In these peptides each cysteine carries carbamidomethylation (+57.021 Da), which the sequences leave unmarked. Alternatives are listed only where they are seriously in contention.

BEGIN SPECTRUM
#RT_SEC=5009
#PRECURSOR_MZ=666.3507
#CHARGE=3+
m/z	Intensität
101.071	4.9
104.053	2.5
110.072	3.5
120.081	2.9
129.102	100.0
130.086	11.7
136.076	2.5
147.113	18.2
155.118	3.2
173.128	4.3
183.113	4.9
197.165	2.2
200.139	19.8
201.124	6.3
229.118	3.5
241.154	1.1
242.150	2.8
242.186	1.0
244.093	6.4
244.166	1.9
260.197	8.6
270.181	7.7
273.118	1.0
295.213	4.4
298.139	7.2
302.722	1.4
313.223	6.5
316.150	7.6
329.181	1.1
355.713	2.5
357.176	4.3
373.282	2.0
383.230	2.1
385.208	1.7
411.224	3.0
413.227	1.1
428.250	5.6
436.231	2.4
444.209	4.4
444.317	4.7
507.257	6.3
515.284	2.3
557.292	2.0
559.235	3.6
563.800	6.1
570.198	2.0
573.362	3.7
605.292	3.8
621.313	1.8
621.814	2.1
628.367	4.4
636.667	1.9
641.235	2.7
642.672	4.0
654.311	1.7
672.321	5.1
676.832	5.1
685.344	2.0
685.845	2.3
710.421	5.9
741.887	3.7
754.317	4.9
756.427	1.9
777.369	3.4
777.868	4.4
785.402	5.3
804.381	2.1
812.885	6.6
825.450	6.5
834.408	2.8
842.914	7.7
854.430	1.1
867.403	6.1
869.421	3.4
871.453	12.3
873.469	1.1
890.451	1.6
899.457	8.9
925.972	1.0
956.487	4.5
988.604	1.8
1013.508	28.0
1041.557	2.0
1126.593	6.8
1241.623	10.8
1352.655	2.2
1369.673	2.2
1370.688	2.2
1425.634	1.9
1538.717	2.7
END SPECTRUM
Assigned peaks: imm. Q = 101.071, imm. M = 104.053, imm. H = 110.072, y1-H2O = 129.102, y1-NH3 = 130.086, y1 = 147.113, int(SL-CO) = 173.128, b2-NH3 = 183.113, b2 = 200.139, int(SL) = 201.124, int(LD) = 229.118, int(LQ) = 242.150, y2-H2O = 242.186, int(QD) = 244.093, y2 = 260.197, b3-H2O = 295.213, int(LDS-H2O) = 298.139, b3 = 313.223, int(LDS) = 316.150, int(SLQ) = 329.181, y6++ = 355.713, int(LQD) = 357.176, y3 = 373.282, b4-NH3 = 411.224, y7++ = 413.227, b4 = 428.250, b8++ = 436.231, int(DSLQ) = 444.209, y4 = 444.317, y9++ = 507.257, b5 = 515.284, y10++ = 563.800, y5 = 573.362, y11++ = 621.313, y11++ M+1 = 621.814, b6 = 628.367, y17+++ = 642.672, y12-NH3++ = 676.832, y12++ = 685.344, y12++ M+1 = 685.845, y6 = 710.421, y13++ = 741.887, b7 = 756.427, b14++ = 777.369, b14++ M+1 = 777.868, y14++ = 785.402, b15++ = 812.885, y7 = 825.450, y15-NH3++ = 834.408, y15++ = 842.914, b8-NH3 = 854.430, b16++ = 869.421, b8 = 871.453, y16-H2O++ = 890.451, y16++ = 899.457, b17++ = 925.972, y8 = 956.487, y9 = 1013.508, b10 = 1041.557, y10 = 1126.593, y11 = 1241.623, y12-NH3 = 1352.655, y12 = 1369.673, y12 M+1 = 1370.688
Candidate: AKLDSLQDIGMDHQ(+0.98)ALLK
Confidence in the match: firm, 99%
Close rivals: none found
Calculated monoisotopic mass: 1996.0299 Da | Error: +0.2 ppm | Explained intensity: 86% | Backbone bonds with an ion: 17 of 17 | Source protein: Nucleobindin-2 (NUCB2, P80303) | Protein positions: 120-137 | Taxon: Homo sapiens | Residues the ladder does not order: none

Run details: The material is from Homo sapiens. Sample conditions: material: saliva; clinical group: healthy; fraction: 7. The peptides result from digestion with trypsin. Precursors were fragmented using HCD.